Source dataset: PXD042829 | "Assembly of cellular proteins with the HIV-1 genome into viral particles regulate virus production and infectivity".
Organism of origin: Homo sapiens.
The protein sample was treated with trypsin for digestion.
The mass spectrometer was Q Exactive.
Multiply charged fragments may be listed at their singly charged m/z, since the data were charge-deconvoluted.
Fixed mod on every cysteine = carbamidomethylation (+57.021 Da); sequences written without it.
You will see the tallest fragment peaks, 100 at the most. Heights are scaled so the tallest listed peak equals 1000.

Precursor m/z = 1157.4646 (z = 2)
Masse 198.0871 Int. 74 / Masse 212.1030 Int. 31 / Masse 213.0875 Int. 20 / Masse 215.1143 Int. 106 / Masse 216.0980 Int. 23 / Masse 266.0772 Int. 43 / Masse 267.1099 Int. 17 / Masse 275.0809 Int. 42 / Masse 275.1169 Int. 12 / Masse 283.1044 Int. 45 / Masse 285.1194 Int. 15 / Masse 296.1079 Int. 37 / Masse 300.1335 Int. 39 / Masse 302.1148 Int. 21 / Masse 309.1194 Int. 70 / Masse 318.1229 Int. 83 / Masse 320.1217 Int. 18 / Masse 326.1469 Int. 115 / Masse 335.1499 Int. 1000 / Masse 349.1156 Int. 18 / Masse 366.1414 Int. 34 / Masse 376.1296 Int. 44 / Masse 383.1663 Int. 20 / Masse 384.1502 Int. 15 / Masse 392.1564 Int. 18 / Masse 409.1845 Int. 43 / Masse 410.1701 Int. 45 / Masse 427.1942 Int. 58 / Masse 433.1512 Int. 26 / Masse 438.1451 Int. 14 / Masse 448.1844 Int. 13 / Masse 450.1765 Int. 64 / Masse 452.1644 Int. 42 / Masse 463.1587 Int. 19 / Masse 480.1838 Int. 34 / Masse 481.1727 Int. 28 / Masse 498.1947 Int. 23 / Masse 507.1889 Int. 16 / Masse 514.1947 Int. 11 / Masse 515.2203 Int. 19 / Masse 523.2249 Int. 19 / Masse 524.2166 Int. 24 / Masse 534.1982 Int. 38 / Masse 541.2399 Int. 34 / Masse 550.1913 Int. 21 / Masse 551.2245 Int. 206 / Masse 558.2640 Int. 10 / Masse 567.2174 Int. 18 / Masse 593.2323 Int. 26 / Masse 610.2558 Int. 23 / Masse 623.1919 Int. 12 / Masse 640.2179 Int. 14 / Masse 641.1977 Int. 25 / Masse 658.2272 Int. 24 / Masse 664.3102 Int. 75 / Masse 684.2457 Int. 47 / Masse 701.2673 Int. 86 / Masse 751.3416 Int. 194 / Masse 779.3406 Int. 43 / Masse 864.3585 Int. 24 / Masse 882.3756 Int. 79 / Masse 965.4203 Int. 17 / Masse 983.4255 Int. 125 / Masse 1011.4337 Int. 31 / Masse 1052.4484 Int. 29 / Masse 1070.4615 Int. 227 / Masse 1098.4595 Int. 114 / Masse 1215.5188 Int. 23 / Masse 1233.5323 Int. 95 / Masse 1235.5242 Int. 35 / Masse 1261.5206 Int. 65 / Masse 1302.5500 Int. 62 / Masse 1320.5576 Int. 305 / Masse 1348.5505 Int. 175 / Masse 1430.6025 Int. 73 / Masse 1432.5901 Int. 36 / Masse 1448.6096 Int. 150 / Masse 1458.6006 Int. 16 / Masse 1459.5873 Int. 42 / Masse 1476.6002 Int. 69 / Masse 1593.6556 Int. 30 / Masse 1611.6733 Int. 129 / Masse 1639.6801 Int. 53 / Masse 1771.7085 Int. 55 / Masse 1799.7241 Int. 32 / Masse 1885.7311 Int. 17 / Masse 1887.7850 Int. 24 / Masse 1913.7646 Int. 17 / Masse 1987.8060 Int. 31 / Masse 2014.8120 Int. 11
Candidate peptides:
1. NGQTNCYQS(+27.99)YSTMSITDCR, 80%
Precursor neutral mass: 2312.915 Da
Peak annotations: internal TN-H2O (198.0871); internal TN (216.0980); internal NC (275.0809); b3-NH3 (283.1044); b3 (300.1335); y2-NH3 (318.1229); y2 (335.1499); internal TNC (376.1296); b4-H2O (383.1663); b4-NH3 (384.1502); y3-NH3 (433.1512); internal NCY (438.1451); y3 (450.1765); b5-NH3 (498.1947); b5 (515.2203); y4-NH3 (534.1982); y4 (551.2245); b6-NH3 (658.2272); y5 (664.3102); y6 (751.3416); y7-H2O (864.3585); y7 (882.3756); y8-H2O (965.4203); y8 (983.4255); y9-H2O (1052.4484); y9 (1070.4615); y10-H2O (1215.5188); y10 (1233.5323); y11 (1348.5505); y12-H2O (1458.6006); y12-NH3 (1459.5873); y12 (1476.6002); y13 (1639.6801); y14 (1799.7241); y15 (1913.7646); y16 (2014.8120)